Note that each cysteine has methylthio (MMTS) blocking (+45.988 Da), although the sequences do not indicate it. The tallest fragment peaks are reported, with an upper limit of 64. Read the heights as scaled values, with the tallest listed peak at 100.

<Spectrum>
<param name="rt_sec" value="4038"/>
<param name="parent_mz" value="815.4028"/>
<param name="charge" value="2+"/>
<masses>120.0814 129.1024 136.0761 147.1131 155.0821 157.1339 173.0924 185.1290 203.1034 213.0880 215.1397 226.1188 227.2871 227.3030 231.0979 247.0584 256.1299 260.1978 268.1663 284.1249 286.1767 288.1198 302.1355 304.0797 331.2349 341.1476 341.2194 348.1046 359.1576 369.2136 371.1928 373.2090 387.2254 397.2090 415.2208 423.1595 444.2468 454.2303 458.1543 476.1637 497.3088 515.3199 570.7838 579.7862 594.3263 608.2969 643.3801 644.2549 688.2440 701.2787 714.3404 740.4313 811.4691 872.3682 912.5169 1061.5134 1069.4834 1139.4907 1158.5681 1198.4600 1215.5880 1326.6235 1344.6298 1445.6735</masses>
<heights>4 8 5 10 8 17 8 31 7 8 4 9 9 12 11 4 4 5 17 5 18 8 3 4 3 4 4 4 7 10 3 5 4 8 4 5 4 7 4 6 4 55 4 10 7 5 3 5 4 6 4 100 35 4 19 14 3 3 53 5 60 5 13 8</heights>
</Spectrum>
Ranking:
#1 IATEGPCTAPQPSALK - 99%
Elemental formula: C69H116N18O23S2; Mass error: +0.5 ppm; Bonds covered: 13 of 15; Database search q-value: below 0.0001; Order not fixed by the main ion series: I1-A2, P12-S13
Fragment matches: 147.1131 y1 +K | 260.1978 y2 +L | 331.2349 y3 +A | 515.3199 y5 +PS | 643.3801 y6 +Q | 740.4313 y7 +P | 811.4691 y8 +A | 912.5169 y9 +T | 1061.5134 y10 +C | 1158.5681 y11 +P | 579.7862 y11^2 | 1215.5880 y12 +G | 608.2969 y12^2 | 1344.6298 y13 +E | 1445.6735 y14 +T | 185.1290 b2 +IA | 286.1767 b3 +T | 415.2208 b4 +E | 129.1024 y1-18 | 497.3088 y5-18 | 570.7838 y11-18^2 | 1326.6235 y13-18 | 714.3404 y14-18^2 | 268.1663 b3-18 | 397.2090 b4-18 | 454.2303 b5-18 | 872.3682 b9-18 | 157.1339 a2 | 387.2254 a4 | 155.0821 internal GP | 173.0924 internal AT | 203.1034 internal TE-28 | 213.0880 internal TE-18 | 226.1188 internal PQ | 231.0979 internal TE | 247.0584 internal PC | 256.1299 internal PSA | 284.1249 internal EGP | 288.1198 internal TEG | 302.1355 internal ATE | 304.0797 internal GPC | 348.1046 internal PCT | 359.1576 internal ATEG | 369.2136 internal PSAL | 594.3263 internal PQPSAL | 644.2549 internal PCTAPQ

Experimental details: The analysed material came from Arabidopsis thaliana. The sample: strain: Col-0; material: seedlings, 7-day-old; extract: streptavidin pull-down of biotinylated proteins, on-bead trypsin digest. The digest was prepared with trypsin. Mass spectrometer Orbitrap Exploris 480, fragmentation HCD.